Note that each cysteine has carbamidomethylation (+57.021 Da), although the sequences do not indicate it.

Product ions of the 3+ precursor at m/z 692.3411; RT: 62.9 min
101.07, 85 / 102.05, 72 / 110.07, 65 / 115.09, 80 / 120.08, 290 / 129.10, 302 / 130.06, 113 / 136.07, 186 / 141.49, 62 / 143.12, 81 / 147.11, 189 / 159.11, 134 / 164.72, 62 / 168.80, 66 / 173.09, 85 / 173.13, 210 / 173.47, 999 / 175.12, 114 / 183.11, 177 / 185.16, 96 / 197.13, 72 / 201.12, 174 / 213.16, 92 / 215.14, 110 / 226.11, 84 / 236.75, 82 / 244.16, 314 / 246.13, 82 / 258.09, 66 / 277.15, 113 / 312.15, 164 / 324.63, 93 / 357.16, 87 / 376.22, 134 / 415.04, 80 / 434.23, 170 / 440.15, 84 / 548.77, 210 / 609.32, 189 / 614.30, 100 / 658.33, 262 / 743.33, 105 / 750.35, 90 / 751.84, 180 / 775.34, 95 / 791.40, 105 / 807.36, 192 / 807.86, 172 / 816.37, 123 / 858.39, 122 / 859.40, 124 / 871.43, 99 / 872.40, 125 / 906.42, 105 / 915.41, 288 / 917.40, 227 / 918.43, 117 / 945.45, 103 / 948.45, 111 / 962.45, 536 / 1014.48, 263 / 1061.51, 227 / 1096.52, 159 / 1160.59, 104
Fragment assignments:
* 962.45 = y8
* 129.10 = y1-H2O
* 915.41 = b8
* 1014.48 = b9
* 658.33 = b6
* 1061.51 = y9
* 548.77 = b10-NH3^2
* 147.11 = y1
* 434.23 = y3
* 1096.52 = b10-NH3
* 791.40 = y6
* 1160.59 = y10
* 945.45 = y16^2
* 357.16 = internal PCV
* 102.05 = imm E
Possible identities:
#1 GKTEEIPCVVGNEEVWTK [highly likely, 90%]
Modified residues: only the fixed ones
Chemical formula: C90H143N23O31S
Monoisotopic mass: 2074.0041 Da
Mass error: -1.3 ppm
Explained intensity: 31%
Backbone bonds with an ion: 8 of 17
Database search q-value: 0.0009
Observed mass: 2074.001 Da
Order not fixed by the main ion series: G1-K2, T3-I6, P7-C8, G11-N12, E13-V15, W16-T17

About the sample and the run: Source organism: Labeo rohita. The sample: material: intestine tissue; treatment: vehicle (PBS injection); time: 48 hours post infection. The proteins had been digested by trypsin. Measured on Orbitrap Fusion (HCD).